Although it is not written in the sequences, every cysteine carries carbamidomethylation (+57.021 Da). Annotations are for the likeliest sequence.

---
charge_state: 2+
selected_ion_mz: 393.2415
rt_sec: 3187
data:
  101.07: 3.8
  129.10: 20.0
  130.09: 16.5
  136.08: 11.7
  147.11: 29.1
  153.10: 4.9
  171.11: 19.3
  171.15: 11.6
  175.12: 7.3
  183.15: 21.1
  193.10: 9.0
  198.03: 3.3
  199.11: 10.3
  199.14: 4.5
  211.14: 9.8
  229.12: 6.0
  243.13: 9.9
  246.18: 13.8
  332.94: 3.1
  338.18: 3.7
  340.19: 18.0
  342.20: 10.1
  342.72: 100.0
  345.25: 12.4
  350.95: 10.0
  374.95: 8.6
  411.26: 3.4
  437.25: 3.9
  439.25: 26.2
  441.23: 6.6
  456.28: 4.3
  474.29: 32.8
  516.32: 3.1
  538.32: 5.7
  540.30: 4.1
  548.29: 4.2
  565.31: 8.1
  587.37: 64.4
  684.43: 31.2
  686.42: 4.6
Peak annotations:
147.11,y(1)+ +K
246.18,y(2)+ +V
345.25,y(3)+ +V
474.29,y(4)+ +E
684.43,y(6)+ +PI
342.72,y(6)++
199.11,b(2)+ +TP
441.23,b(4)+ +IE
540.30,b(5)+ +V
129.10,y(1)-H2O+
130.09,y(1)-NH3+
456.28,y(4)-H2O+
171.11,a(2)+
171.15,internal-VV-CO
183.15,internal-PI-CO
199.14,internal-VV
211.14,internal-PI
229.12,internal-EV
243.13,internal-IE
340.19,internal-PIE
342.20,internal-IEV
439.25,internal-PIEV
538.32,internal-PIEVV
ID: TPIEVVK - very high
Calculated monoisotopic mass: 784.4695 Da
Bonds covered: 6 of 6
Protein: Mitochondrial 2-oxodicarboxylate carrier 1 (ODC1, Q03028)
Residues: 159-165
Taxon: Saccharomyces cerevisiae

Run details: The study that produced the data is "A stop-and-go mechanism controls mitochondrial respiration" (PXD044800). The sample is from Saccharomyces cerevisiae. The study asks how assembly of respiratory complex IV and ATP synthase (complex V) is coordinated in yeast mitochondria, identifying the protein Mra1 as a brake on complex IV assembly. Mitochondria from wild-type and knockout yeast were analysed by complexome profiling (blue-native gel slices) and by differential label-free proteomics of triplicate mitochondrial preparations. Protease: trypsin. MS used: Orbitrap Exploris 480.